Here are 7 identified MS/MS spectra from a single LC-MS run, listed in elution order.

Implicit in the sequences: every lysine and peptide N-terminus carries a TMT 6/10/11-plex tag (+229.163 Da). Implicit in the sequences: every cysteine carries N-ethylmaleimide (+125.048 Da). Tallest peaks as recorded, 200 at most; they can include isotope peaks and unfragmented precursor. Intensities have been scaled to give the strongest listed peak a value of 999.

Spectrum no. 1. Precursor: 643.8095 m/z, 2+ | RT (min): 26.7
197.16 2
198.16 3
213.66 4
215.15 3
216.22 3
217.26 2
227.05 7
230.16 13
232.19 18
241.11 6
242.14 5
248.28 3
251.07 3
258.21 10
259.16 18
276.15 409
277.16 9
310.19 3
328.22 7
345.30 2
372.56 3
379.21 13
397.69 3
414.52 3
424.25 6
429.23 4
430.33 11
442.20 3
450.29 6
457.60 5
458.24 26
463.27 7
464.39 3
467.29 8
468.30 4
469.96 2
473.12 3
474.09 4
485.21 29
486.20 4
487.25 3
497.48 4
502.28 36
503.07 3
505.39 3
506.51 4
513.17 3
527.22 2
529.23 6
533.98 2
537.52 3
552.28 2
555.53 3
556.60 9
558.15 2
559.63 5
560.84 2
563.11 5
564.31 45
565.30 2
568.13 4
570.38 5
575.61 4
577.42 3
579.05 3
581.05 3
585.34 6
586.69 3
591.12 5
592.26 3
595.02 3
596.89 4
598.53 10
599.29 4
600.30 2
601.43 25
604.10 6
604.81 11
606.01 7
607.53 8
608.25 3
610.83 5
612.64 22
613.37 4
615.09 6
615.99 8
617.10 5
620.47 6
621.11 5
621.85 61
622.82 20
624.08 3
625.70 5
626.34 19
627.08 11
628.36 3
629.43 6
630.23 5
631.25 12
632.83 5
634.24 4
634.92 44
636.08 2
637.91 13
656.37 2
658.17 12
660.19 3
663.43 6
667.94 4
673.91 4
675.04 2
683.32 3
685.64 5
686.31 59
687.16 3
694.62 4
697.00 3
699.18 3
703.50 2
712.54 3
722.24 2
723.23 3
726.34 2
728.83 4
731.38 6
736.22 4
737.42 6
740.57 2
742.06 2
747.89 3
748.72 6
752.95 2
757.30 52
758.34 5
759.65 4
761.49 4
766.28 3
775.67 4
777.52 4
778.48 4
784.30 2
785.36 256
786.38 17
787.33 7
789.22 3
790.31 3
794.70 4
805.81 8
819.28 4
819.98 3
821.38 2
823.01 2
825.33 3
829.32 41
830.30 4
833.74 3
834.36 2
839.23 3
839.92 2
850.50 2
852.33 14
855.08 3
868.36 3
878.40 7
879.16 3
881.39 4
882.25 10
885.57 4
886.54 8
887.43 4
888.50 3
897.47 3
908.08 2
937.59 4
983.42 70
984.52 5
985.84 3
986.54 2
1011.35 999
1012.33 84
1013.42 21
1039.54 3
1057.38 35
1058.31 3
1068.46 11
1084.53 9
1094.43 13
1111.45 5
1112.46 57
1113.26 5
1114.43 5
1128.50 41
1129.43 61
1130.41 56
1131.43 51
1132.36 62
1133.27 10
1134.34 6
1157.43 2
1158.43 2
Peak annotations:
  276.15 y2+
  458.24 b1+
  485.21 y4-NH3+
  486.20 y4-NH3+ iso1
  502.28 y4+
  601.43 y5+
  634.92 prec-H2O++
  686.31 b2+
  687.16 b2+ iso1
  757.30 a3+
  785.36 b3+
  786.38 b3+ iso1
  829.32 y6+
  830.30 y6+ iso1
  983.42 a5+
  1011.35 b5+
  1012.33 b5+ iso1
  1112.46 b6+
  1113.26 b6+ iso1
Ranked matches: {"CCVPETR": "99%"}
Mods: only the fixed ones; Precursor error: +3.6 ppm; Order taken from the database: P4-E5

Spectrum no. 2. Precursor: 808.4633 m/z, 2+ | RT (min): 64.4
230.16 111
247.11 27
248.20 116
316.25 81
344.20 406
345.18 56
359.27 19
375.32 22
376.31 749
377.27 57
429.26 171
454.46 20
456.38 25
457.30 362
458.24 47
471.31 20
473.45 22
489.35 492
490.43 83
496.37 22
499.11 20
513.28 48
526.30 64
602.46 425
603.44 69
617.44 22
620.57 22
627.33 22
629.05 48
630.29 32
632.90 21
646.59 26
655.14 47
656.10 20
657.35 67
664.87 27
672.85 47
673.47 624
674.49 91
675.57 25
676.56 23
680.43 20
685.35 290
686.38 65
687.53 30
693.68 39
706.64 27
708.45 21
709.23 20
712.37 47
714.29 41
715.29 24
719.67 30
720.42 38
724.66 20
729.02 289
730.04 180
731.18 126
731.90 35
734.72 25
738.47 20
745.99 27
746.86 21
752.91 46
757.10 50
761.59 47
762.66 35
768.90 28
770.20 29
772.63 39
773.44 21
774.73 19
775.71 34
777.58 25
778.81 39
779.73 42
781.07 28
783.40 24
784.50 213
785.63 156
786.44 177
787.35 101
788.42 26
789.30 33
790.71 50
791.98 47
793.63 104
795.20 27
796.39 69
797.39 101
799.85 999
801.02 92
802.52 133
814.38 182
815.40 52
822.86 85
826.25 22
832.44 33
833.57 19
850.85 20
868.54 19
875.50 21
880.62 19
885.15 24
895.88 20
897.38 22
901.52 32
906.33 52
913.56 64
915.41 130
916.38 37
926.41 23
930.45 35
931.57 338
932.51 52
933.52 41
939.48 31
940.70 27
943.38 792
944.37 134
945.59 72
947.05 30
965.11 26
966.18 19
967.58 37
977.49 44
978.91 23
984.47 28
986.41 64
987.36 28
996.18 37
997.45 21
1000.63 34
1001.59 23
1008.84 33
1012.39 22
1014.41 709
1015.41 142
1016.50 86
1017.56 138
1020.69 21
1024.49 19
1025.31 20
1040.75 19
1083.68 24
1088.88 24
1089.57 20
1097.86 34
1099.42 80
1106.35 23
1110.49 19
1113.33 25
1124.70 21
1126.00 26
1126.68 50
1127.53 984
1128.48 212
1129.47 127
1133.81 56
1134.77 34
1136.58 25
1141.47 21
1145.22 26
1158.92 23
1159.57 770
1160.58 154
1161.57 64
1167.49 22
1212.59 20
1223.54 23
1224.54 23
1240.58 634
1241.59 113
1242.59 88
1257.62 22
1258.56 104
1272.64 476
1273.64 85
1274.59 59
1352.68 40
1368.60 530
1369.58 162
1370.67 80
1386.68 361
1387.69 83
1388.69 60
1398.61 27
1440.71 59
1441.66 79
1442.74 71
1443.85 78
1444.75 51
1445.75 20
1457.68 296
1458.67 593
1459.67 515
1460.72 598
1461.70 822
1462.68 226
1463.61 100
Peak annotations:
  316.25 a1+
  344.20 b1+
  359.27 y1-NH3+
  376.31 y1+
  377.27 y1+ iso1
  429.26 a2+
  457.30 b2+
  458.24 b2+ iso1
  471.31 y2-H2O+
  489.35 y2+
  490.43 y2+ iso1
  602.46 y3+
  603.44 y3+ iso1
  657.35 a3+
  673.47 y4+
  674.49 y4+ iso1
  685.35 b3+
  686.38 b3+ iso1
  784.50 y5-H2O+
  786.44 a4+
  796.39 b4-H2O+
  797.39 b4-NH3+
  799.85 prec-H2O++
  802.52 y5+
  814.38 b4+
  815.40 b4+ iso1
  913.56 y6-H2O+
  915.41 a5+
  926.41 b5-NH3+
  931.57 y6+
  932.51 y6+ iso1
  943.38 b5+
  944.37 b5+ iso1
  997.45 b6-NH3+
  1014.41 b6+
  1015.41 b6+ iso1
  1110.49 b7-NH3+
  1127.53 b7+
  1128.48 b7+ iso1
  1159.57 y7+
  1160.58 y7+ iso1
  1240.58 b8+
  1241.59 b8+ iso1
  1272.64 y8+
  1273.64 y8+ iso1
Ranked matches: {"NLCEEALLK": "99%"}
Mods: only the fixed ones; Precursor error: +3.9 ppm; Source protein: Armadillo repeat-containing protein 1 (Armc1, Q9D7A8); Order taken from the database: none

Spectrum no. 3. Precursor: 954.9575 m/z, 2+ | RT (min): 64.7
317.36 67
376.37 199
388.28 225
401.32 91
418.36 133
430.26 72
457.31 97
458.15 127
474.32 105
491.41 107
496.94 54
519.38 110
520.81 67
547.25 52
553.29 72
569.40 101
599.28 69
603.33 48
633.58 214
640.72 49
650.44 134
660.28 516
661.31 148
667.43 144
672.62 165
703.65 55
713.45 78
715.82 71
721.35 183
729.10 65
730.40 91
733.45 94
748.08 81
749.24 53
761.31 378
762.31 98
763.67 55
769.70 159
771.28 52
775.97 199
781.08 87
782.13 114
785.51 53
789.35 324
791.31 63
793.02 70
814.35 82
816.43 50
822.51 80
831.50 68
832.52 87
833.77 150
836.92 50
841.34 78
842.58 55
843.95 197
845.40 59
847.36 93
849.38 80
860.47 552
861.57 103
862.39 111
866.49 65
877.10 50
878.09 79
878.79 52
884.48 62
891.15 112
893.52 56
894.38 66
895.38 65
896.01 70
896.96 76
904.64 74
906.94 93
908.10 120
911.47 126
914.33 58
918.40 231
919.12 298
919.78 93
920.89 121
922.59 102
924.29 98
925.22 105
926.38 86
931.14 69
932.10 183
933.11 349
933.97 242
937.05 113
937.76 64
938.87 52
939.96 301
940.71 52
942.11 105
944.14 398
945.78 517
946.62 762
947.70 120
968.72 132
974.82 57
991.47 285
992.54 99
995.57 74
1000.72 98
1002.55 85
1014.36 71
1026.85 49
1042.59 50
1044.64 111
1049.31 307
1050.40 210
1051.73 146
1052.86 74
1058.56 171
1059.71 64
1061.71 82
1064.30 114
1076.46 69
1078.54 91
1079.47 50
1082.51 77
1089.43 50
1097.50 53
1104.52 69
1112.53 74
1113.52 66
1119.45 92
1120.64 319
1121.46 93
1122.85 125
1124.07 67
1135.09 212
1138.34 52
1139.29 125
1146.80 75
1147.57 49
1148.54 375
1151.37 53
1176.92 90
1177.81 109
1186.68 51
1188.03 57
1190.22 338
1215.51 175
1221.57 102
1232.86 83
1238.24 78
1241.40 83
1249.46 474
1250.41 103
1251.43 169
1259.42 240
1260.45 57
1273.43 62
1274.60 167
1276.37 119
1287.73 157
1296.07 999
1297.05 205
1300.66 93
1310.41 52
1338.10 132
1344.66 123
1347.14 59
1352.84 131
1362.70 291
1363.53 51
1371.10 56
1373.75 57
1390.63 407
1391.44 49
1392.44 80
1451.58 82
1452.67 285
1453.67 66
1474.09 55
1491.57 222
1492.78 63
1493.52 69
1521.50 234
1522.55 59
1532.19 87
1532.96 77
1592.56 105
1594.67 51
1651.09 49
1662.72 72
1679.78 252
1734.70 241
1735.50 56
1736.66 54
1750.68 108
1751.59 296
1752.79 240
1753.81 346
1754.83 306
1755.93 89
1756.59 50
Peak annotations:
  388.28 b2+
  519.38 b3+
  547.25 y4+
  660.28 y5+
  661.31 y5+ iso1
  733.45 a5+
  761.31 b5+ or y12++
  789.35 y6+
  832.52 a6+
  860.47 b6+
  861.57 b6+ iso1
  918.40 y7+
  945.78 prec-H2O++
  991.47 b7+
  992.54 b7+ iso1
  1049.31 y8+
  1050.40 y8+ iso1
  1120.64 b8+
  1121.46 b8+ iso1
  1148.54 y9+
  1249.46 b9+
  1250.41 b9+ iso1
  1344.66 b10-H2O+
  1362.70 b10+
  1363.53 b10+ iso1
  1390.63 y11+
  1391.44 y11+ iso1
  1521.50 y12+
  1522.55 y12+ iso1
  1592.56 y13+
  1734.70 b13+
  1735.50 b13+ iso1
Ranked matches: {"SAMNQVMEELENER": "99%"}
Mods: only the fixed ones; Precursor error: +4.4 ppm; Source protein: F-BAR and double SH3 domains protein 2 (Fchsd2, Q3USJ8); Order taken from the database: N4-Q5, E11-E13

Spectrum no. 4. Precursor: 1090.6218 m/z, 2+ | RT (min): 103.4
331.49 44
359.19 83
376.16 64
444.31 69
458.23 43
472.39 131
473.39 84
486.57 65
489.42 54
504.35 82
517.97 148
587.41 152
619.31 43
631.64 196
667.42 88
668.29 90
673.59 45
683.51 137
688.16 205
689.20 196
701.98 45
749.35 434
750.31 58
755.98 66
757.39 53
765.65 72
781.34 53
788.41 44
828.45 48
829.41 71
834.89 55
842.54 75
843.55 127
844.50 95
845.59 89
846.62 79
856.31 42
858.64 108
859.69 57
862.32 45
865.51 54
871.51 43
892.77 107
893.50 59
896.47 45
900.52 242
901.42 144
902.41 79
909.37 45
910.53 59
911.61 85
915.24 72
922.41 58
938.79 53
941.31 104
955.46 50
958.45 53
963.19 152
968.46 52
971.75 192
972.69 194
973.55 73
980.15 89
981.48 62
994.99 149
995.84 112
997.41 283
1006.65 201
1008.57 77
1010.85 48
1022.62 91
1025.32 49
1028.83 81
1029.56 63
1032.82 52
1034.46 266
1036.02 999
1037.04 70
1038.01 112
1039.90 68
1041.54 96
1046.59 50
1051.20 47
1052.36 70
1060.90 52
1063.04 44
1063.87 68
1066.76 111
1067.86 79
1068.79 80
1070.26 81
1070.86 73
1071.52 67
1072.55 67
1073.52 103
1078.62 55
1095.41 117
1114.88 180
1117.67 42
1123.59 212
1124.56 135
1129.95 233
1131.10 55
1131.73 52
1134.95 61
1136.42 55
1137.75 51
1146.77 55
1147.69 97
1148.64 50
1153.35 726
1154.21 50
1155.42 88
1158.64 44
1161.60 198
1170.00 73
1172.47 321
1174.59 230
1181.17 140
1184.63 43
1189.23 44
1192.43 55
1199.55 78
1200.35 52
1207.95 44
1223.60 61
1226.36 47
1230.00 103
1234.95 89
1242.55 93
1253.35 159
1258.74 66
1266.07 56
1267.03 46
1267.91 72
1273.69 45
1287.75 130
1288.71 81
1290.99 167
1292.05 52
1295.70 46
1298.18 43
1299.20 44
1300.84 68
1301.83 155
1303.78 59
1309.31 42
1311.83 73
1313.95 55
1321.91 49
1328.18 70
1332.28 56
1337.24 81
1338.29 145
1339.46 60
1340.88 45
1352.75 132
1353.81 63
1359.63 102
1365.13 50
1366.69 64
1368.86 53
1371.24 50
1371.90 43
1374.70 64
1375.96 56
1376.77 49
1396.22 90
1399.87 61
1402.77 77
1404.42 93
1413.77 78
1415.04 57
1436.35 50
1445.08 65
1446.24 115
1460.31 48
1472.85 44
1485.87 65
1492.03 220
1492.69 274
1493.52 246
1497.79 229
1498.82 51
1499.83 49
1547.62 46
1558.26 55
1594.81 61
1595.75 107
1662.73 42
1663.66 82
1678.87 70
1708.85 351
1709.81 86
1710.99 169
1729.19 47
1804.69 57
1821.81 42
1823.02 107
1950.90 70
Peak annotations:
  359.19 b1+
  376.16 y1+
  444.31 a2+
  472.39 b2+
  668.29 y3+
  683.51 b4+
  749.35 y10++
  781.34 y4+
  865.51 a6+
  910.53 y5+
  911.61 y13++
  1006.65 b7+
  1073.52 y6+
  1174.59 y7+
  1287.75 y8+
  1288.71 y8+ iso1
  1399.87 b10+
  1497.79 y10+
  1498.82 y10+ iso1
  1594.81 y11-NH3+
  1708.85 y12+
  1709.81 y12+ iso1
Ranked matches: {"ELPNPLLTYELYEK": "99%"}
Mods: only the fixed ones; Precursor error: +5.0 ppm; Source protein: Rho GTPase-activating protein 31 (Arhgap31, A6X8Z5); Order taken from the database: P3-N4, P5-L6, Y12-E13

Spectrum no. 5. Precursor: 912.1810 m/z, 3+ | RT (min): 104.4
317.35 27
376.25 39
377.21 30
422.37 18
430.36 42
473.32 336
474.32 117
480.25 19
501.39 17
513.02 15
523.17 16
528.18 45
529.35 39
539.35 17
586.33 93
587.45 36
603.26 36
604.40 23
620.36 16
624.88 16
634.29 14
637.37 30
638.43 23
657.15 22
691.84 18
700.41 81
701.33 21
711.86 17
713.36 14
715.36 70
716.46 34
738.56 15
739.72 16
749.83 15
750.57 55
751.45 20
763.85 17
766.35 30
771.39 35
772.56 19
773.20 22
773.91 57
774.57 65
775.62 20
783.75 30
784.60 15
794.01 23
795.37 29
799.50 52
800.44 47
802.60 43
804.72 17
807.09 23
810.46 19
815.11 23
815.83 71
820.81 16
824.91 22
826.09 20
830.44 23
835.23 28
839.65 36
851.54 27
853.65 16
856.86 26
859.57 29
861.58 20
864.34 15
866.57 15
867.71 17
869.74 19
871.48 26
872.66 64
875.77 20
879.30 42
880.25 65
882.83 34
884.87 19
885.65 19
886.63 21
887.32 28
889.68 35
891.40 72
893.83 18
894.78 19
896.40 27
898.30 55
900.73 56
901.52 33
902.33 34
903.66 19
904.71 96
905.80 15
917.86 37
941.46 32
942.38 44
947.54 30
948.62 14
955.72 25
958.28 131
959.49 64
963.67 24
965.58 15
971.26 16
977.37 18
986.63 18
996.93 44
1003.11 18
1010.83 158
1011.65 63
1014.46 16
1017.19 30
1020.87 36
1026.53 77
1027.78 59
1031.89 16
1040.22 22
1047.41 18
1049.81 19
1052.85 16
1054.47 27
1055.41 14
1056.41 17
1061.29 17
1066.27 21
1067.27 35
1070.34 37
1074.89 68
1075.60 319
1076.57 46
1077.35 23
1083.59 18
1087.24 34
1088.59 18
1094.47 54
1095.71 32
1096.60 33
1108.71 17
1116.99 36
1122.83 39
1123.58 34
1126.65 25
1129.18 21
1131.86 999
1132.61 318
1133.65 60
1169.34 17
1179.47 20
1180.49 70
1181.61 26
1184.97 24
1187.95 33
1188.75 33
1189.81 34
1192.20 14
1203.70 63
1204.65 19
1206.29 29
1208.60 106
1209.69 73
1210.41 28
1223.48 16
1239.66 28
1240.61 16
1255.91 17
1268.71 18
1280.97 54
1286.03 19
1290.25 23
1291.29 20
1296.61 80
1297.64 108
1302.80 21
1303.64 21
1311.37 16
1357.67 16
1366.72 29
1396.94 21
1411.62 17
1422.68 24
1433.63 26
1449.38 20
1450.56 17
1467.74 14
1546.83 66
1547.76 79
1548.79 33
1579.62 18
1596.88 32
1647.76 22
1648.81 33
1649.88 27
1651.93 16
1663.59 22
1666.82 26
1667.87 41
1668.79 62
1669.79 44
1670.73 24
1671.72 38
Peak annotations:
  376.25 y1+
  473.32 y2+
  474.32 y2+ iso1
  528.18 b3+
  586.33 y3+
  587.45 y3+ iso1
  851.54 b6+
  942.38 y14++
  947.54 b7-H2O+
  948.62 b7-H2O+ iso1
  1010.83 b16++
  1094.47 b8+
  1131.86 b18++
  1208.60 b9+
  1209.69 b9+ iso1
  1433.63 b11+
  1546.83 b12+
  1547.76 b12+ iso1
  1647.76 b13+
Ranked matches: {"LGQPLLNENPQLTEGWEIPK": "90%"}
Mods: only the fixed ones; Precursor error: +3.8 ppm; Source protein: Zinc finger CCHC domain-containing protein 8 (Zcchc8, Q9CYA6); Order taken from the database: L1-Q3, P4-L6, N7-E8, P10-Q11, E14-W16

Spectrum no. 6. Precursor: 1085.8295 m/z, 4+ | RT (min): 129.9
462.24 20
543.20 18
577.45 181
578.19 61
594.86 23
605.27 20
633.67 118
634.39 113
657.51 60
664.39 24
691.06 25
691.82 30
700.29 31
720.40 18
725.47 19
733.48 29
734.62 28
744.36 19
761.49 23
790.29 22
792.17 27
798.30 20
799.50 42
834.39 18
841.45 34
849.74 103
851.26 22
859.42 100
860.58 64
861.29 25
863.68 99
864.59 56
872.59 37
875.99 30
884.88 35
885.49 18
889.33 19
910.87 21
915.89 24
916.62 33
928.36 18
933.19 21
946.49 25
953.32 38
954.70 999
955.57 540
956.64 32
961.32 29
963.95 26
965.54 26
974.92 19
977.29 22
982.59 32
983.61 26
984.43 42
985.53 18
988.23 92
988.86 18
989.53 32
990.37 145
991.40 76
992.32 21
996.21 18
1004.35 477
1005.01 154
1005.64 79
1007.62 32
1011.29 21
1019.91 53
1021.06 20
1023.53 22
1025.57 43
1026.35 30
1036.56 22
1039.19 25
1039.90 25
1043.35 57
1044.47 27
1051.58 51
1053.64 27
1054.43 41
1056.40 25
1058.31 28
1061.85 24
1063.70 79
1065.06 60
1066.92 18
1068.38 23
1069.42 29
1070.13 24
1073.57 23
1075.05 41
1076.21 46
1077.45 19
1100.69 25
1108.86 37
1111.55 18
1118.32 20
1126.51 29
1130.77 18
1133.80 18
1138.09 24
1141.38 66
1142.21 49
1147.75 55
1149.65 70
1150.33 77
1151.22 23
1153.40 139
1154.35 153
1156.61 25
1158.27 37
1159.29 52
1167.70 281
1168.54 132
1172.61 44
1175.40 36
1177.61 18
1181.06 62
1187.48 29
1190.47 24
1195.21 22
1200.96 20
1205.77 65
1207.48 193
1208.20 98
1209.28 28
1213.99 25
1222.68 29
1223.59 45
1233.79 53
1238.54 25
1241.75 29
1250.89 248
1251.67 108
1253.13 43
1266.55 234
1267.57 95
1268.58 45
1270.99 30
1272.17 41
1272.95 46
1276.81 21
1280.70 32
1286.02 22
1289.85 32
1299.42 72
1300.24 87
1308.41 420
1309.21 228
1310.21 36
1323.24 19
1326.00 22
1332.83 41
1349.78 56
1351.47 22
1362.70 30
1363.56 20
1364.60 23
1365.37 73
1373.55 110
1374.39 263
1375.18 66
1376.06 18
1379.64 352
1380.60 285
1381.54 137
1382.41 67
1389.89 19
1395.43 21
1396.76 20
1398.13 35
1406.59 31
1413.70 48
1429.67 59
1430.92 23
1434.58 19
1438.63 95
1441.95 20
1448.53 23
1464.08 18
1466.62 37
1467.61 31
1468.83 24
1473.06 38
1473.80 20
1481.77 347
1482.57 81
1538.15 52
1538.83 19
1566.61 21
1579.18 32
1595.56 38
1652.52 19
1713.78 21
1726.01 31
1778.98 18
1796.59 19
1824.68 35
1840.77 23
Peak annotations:
  577.45 b8++
  733.48 y2+
  849.74 y11++
  859.42 b6+
  860.58 b6+ iso1
  863.68 b13++
  954.70 y13++
  988.23 y22+++
  990.37 b7+
  991.40 b7+ iso1
  1004.35 y14++
  1153.40 b8+
  1167.70 b18++
  1207.48 y17++
  1208.20 b19-H2O++
  1250.89 y18++
  1266.55 b9+
  1267.57 b9+ iso1
  1308.41 y19++
  1373.55 y20++
  1379.64 b10+
  1380.60 b10+ iso1
  1438.63 a11+
  1466.62 b11+
  1467.61 b11+ iso1
  1481.77 y22++
  1840.77 b14+
Ranked matches: {"ENLASDMYLISQMDSDQYVPITTVANLDHIKK": "99%"}
Mods: only the fixed ones; Precursor error: +4.6 ppm; Source protein: La-related protein 4B (Larp4b, Q6A0A2); Order taken from the database: E1-D6, D16-Y18, P20-I21, T22-I30

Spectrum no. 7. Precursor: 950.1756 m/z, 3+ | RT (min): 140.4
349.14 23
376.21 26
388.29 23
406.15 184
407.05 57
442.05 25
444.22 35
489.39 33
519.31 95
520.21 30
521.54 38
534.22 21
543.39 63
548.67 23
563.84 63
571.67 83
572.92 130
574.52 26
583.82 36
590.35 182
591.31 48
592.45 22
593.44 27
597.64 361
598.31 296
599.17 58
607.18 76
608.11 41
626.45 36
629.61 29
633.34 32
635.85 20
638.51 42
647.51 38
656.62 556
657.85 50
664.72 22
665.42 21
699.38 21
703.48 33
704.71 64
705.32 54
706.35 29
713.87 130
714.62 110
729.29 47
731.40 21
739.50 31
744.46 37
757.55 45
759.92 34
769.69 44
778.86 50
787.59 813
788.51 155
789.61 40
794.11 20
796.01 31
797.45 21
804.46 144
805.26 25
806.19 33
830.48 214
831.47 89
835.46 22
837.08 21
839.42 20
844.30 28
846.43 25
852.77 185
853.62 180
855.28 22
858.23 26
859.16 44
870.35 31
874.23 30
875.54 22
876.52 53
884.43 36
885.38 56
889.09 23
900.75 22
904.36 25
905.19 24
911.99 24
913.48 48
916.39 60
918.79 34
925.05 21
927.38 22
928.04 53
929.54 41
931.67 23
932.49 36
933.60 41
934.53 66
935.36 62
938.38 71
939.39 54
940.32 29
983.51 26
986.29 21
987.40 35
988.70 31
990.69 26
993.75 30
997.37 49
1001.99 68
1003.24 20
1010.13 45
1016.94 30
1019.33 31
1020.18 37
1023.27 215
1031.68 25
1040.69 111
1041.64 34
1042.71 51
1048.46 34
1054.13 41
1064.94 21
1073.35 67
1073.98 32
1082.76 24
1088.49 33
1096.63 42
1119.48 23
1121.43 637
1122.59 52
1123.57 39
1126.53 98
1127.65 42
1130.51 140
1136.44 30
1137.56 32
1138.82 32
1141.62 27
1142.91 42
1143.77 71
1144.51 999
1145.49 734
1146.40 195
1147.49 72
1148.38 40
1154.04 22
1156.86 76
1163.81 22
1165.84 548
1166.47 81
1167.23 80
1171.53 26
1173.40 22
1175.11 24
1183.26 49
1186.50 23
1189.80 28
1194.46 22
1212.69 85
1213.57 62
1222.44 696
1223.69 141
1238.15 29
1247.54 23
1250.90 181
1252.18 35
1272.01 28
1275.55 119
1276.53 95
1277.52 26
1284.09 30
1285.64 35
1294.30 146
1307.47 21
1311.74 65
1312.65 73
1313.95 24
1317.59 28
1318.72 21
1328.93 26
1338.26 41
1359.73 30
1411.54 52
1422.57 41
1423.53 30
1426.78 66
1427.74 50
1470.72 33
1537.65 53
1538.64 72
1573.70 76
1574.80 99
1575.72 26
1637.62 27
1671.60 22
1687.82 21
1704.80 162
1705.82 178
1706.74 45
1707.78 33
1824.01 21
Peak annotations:
  349.14 y3+
  406.15 y4+
  407.05 y4+ iso1
  444.22 b2+
  519.31 y5+
  520.21 y5+ iso1
  543.39 b3+
  572.92 y12++
  590.35 y6+
  591.31 y6+ iso1
  656.62 b11++
  713.87 b12++
  787.59 b13++
  804.46 y8+
  830.48 b6+
  831.47 b6+ iso1
  852.77 b14++
  875.54 y9+
  932.49 y10+
  1023.27 b18++
  1040.69 b8+
  1041.64 b8+ iso1
  1121.43 b20-H2O++
  1126.53 y12-H2O+
  1127.65 y12-H2O+ iso1
  1130.51 b20++
  1141.62 b9+
  1144.51 y12+
  1145.49 y12+ iso1
  1165.84 b21++
  1212.69 b10+
  1213.57 b10+ iso1
  1222.44 b22++
  1250.90 b23++ or y25-H2O++
  1275.55 y13+
  1276.53 y13+ iso1
  1294.30 b24++
  1311.74 b11+
  1426.78 b12+
  1427.74 b12+ iso1
  1537.65 y15+
  1704.80 b14+
  1705.82 b14+ iso1
Ranked matches: {"TLVADTPLTAVDFMPDGATLAIGSSR": "99%"}
Mods: only the fixed ones; Precursor error: +5.6 ppm; Source protein: Protein NEDD1 (Nedd1, P33215); Order taken from the database: T1-L2, A4-T6, P7-L8, P15-D16, T19-L20, S25-R26

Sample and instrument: The biological source of the sample is Mus musculus. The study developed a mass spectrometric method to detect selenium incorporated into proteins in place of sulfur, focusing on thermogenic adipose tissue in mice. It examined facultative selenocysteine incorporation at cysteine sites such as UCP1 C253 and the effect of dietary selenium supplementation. The sample was digested using trypsin. Peptides were fragmented with CID and the spectra were recorded on LTQ Orbitrap Velos. Fragments were measured at unit resolution, so match them within 0.5 m/z.